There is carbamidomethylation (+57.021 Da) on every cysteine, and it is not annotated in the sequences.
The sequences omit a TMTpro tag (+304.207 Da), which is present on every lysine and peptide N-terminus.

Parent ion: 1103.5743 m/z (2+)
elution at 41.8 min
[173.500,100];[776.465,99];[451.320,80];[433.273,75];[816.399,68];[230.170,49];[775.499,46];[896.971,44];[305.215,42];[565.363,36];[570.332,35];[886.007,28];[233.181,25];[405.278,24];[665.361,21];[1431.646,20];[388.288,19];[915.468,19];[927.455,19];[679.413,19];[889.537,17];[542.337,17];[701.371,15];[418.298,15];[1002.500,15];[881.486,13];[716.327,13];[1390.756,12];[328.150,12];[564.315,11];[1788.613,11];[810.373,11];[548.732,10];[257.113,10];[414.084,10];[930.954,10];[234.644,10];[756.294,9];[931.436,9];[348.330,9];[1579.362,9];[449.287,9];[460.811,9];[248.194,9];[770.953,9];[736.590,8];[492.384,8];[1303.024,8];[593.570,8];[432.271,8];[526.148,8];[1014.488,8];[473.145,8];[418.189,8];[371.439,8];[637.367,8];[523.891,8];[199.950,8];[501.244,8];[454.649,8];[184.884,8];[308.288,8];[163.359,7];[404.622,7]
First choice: QHMDVSGEENPLNK
ID confidence: 0.99
Mods: only the fixed ones; Error: -0.2 ppm; Explained intensity: 41%; Cleavages seen: 10 of 13; Protein's organism: Rattus norvegicus; Precursor neutral mass: 2205.134 Da; Order taken from the database: G7-E9, P11-L12
Interpreted peaks:
[173.500,100] <?>;[776.465,99] <?>;[451.320,80] <y1>;[433.273,75] <b1>;[816.399,68] <b4>;[230.170,49] <?>;[775.499,46] <y4>;[896.971,44] <?>;[305.215,42] <cleaved tag>;[565.363,36] <y2>;[570.332,35] <b2>;[886.007,28] <?>;[233.181,25] <?>;[405.278,24] <a1>;[665.361,21] <?>;[1431.646,20] <b10>;[388.288,19] <?>;[915.468,19] <b5>;[927.455,19] <?>;[679.413,19] <?>;[889.537,17] <y5>;[542.337,17] <a2>;[701.371,15] <b3>;[418.298,15] <?>;[1002.500,15] <b6>;[881.486,13] <?>;[716.327,13] <b10++>;[1390.756,12] <y10>;[328.150,12] <?>;[564.315,11] <?>;[1788.613,11] <?>;[810.373,11] <?>;[548.732,10] <?>;[257.113,10] <?>;[414.084,10] <?>;[930.954,10] <?>;[234.644,10] <?>;[756.294,9] <?>;[931.436,9] <?>;[348.330,9] <?>;[1579.362,9] <?>;[449.287,9] <?>;[460.811,9] <?>;[248.194,9] <?>;[770.953,9] <?>;[736.590,8] <?>;[492.384,8] <?>;[1303.024,8] <?>;[593.570,8] <?>;[432.271,8] <?>;[526.148,8] <?>;[1014.488,8] <?>;[473.145,8] <?>;[418.189,8] <?>;[371.439,8] <?>;[637.367,8] <?>;[523.891,8] <?>;[199.950,8] <?>;[501.244,8] <?>;[454.649,8] <?>;[184.884,8] <?>;[308.288,8] <?>;[163.359,7] <?>;[404.622,7] <?>

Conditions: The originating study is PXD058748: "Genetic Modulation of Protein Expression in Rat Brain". The sample comes from Rattus norvegicus. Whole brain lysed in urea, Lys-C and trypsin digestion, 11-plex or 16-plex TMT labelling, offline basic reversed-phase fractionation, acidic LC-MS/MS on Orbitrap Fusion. Sample conditions: material: whole brain. The sample was digested using trypsin. For these measurements the instrument was Orbitrap Fusion and fragmentation was done by HCD.